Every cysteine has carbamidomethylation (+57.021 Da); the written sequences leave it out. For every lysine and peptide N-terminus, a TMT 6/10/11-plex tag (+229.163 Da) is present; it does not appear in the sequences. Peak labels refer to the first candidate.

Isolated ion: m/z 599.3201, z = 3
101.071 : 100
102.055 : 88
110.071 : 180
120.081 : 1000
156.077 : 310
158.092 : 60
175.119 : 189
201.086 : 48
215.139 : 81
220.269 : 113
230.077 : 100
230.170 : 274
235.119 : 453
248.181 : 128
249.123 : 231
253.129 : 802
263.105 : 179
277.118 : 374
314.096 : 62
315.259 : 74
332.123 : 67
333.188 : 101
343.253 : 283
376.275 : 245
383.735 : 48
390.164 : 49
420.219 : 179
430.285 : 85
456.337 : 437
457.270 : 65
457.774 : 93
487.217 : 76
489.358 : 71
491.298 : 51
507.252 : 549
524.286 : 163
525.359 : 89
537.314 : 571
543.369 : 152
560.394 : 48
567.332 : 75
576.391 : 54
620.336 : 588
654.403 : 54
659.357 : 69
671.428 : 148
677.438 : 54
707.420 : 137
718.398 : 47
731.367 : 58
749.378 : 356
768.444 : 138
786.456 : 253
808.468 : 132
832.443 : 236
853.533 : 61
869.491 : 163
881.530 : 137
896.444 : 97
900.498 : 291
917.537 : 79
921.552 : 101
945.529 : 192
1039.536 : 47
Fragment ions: imm F = 120.08, y6 = 620.34, y5 = 507.25, b2 = 456.34, internal FE = 277.12, y7 = 749.38, b6 = 900.50, b1 = 343.25, cleaved tag = 230.17, b5 = 786.46, internal FE-CO = 249.12, y1 = 175.12, y4 = 420.22, b3 = 543.37, b4 = 671.43, b5-H2O = 768.44, y3 = 333.19, imm Q = 101.07, internal DN = 230.08, y8 = 896.44, b3-H2O = 525.36, imm E = 102.06, a1 = 315.26, y1-NH3 = 158.09, y7-H2O = 731.37, b4-NH3 = 654.40
Candidates, best first:
- IISQDNFELSSGTR, probability 0.99
Modified residues: only the fixed ones | Chemical formula: C74[13C]4H127N20[15N]O27 | Monoisotopic mass: 1794.9315 Da | Precursor mass error: +3.9 ppm | Explained intensity: 53% | Bond coverage: 12 of 13 | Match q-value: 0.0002 | Source protein: Class I SAM-dependent methyltransferase (E8L03_13100, A0ABX6NHS8) | Residues: 101-114 | Measured neutral mass: 1794.938 Da | Residues the ladder does not order: G12-T13

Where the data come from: In terms of species, the sample is from Oceanidesulfovibrio marinus. The sample: run type: fraction series; strain: CS1; material: cells. Peptides were produced with trypsin as the protease. MS/MS on Q Exactive Plus, fragmentation by HCD.